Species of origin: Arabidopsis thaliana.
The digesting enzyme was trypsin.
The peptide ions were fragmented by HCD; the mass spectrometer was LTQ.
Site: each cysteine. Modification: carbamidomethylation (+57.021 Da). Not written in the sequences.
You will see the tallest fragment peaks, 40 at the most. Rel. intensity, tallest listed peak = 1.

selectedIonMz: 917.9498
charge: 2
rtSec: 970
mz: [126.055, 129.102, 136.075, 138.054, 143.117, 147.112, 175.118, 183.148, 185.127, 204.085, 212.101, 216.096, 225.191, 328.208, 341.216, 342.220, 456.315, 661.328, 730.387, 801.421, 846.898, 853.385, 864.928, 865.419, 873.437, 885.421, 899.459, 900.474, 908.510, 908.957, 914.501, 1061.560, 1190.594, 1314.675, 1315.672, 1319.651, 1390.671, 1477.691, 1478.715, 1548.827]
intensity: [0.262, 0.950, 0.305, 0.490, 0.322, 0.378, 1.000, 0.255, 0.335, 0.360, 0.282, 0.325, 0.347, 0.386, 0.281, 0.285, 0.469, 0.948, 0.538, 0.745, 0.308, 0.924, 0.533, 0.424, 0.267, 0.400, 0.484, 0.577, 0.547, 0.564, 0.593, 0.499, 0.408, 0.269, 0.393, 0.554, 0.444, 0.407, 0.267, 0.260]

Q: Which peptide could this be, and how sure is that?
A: AASQSAEEFLASENRPK
ID confidence: near certain

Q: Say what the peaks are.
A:
- 129.102: y1-H2O
- 147.112: y1
- 212.101: b3-H2O
- 730.387: y6
- 801.421: y7
- 846.898: y15^2
- 873.437: y16-H2O^2
- 908.957: parent-H2O^2
- 914.501: y8
- 1061.560: y9
- 1190.594: y10
- 1319.651: y11
- 1390.671: y12
- 1477.691: y13

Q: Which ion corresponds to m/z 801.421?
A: The ion observed at m/z 801.421 is y7. It represents the last 7 residues (ASENRPK), charge 1+.

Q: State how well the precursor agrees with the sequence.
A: A theoretical m/z of 917.9501 puts the error at -0.4 ppm.

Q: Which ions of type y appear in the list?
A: y1, y6, y7, y8, y9, y10, y11, y12, y13 and y15.